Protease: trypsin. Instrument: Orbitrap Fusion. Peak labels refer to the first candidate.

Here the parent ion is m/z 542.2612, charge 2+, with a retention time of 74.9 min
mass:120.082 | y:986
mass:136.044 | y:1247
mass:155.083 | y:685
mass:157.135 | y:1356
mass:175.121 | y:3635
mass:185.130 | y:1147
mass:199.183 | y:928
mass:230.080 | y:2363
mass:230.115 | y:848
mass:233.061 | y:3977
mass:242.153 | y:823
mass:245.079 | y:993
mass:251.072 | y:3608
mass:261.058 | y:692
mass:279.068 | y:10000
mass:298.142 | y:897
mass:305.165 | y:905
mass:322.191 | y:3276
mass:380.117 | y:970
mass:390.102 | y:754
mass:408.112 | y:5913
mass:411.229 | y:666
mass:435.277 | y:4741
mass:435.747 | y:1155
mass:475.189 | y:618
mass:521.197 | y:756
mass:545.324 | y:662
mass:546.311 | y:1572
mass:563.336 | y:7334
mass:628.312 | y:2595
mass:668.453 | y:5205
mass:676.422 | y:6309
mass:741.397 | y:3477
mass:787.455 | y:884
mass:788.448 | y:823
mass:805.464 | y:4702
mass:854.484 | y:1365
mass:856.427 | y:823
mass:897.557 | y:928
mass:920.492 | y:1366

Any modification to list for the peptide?
Yes, as follows: dioxidation on M1.

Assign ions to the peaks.
Imm-F 120.08; a1 136.04; y1 175.12; int(LQ) 242.15; int(DE) 245.08; a2 251.07; b2-H2O 261.06; b2 279.07; y2-NH3 305.17; y2 322.19; a3 380.12; b3-H2O 390.10; b3 408.11; y3 435.28; b4 521.20; y4-H2O 545.32; y4-NH3 546.31; y4 563.34; y5 676.42; y6-H2O 787.46; y6 805.46; y7 920.49

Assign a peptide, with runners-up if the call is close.
M(+31.99)DELQLFR 0.90

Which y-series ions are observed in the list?
y1, y2, y3, y4, y5, y6 and y7.